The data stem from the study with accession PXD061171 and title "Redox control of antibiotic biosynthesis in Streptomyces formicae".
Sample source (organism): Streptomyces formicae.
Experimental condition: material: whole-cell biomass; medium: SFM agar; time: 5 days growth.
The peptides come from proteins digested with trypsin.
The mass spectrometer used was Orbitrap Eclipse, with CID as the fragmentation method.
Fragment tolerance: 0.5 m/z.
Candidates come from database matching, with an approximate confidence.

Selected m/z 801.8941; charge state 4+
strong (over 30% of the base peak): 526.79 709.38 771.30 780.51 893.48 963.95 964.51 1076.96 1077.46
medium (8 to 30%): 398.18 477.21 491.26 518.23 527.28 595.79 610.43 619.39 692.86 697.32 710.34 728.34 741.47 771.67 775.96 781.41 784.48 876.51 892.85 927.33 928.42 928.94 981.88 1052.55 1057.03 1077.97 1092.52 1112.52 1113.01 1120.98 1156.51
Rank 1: [TMTpro]-APHANWAPEDFDEAAWQAIAPHAQTR
Confidence: 0.99
Elemental formula: C138[13C]7H207N39[15N]2O42 | Calculated mass: 3203.5498 Da | Precursor error: -0.8 ppm | Backbone bonds with an ion: 13 of 25 | Observed mass: 3203.547 Da | Order not fixed by the main ion series: A1-H3, A4-N5, P8-D10, D12-E13, A15-W16, P21-R26
Matched peaks: b5(2+) (398.18), b6(2+) (491.26), b7(2+) (526.79), b3 (610.43), b10(2+) (697.32), y6 (709.38), y6+i (710.34), b11(2+) (771.30), y7 (780.51), y7+i (781.41), y8-NH3 (876.51), b13(2+) (892.85), y8 (893.48), b14(2+) (928.42), y17(2+) or b15(2+) (963.95), y9 (964.51), b7 (1052.55), b16(2+) (1057.03), y19(2+) (1076.96), y10 (1092.52), b17(2+) (1120.98), b18(2+) (1156.51)